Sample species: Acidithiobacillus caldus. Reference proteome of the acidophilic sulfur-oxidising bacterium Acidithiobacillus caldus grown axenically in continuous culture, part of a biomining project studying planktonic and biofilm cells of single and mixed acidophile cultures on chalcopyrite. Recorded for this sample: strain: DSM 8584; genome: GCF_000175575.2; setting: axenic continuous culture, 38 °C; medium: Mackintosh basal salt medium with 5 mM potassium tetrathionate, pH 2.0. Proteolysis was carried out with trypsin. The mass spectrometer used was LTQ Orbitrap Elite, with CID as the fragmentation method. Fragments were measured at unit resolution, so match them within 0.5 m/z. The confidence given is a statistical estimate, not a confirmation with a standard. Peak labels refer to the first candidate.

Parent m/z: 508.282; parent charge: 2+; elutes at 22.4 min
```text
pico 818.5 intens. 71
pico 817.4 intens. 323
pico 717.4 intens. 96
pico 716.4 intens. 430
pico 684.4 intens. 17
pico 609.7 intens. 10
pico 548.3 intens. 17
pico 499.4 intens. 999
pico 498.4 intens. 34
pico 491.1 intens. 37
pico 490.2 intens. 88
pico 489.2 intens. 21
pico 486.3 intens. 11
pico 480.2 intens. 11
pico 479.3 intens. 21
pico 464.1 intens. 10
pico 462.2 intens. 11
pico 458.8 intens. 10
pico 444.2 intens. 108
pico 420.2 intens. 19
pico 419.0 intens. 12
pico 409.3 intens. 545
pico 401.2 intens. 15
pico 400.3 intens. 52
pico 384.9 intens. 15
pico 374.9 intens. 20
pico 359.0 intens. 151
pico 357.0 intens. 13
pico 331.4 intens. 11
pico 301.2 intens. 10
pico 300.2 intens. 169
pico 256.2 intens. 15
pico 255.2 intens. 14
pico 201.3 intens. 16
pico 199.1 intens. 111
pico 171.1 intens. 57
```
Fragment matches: 171.1 is a2+, 199.1 is b2+, 300.2 is b3+, 359.0 is y7++, 400.3 is y8-H2O++, 409.3 is y8++, 499.4 is precursor-H2O++, 716.4 is y7+, 717.4 is y7+ iso1, 817.4 is y8+, 818.5 is y8+ iso1
Best match: VVTPAQSSAR
Conf.: very high
Bond coverage: 2 of 9 | Protein: Glycine--tRNA ligase beta subunit (glyS, A0A1E7YKV2) | Location: 121-130 | Observed mass: 1014.549 Da